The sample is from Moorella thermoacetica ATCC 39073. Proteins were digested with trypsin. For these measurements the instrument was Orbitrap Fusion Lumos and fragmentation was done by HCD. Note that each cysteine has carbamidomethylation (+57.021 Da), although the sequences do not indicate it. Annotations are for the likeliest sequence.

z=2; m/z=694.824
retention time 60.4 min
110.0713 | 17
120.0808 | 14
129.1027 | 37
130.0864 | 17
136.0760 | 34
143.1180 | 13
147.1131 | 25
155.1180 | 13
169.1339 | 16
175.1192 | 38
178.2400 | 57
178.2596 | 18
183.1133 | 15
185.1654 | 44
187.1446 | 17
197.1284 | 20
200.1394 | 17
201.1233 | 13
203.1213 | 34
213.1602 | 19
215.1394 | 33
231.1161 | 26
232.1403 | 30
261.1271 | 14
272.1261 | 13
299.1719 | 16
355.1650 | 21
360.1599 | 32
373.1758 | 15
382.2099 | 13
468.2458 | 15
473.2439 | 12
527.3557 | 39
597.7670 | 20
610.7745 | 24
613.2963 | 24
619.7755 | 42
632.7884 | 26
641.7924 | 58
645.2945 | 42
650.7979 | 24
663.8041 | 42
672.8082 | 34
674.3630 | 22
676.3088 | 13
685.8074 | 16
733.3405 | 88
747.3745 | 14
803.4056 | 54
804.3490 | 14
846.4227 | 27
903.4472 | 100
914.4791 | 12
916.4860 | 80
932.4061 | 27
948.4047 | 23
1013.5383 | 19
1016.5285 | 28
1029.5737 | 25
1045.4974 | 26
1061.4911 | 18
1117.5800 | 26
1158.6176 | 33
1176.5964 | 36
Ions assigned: 645.2945 [y12 2+], 129.1027 [y1-H2O], 932.4061 [y9], 1045.4974 [y10], 147.1131 [y1], 613.2963 [y12-CH4SO 2+], 197.1284 [b2], 130.0864 [y1-NH3], 169.1339 [a2], 804.3490 [y7]
First choice: VPM(+15.99)LGADGWDSPK
Reliability: probable
PTMs: oxidation on M3; Molecular formula: C61H93N15O20S; Theoretical neutral mass: 1387.6442 Da; Matched intensity: 14%; Bonds covered: 6 of 12; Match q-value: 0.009; Measured neutral mass: 1387.633 Da; Residues the ladder does not order: G5-A6, D7-P12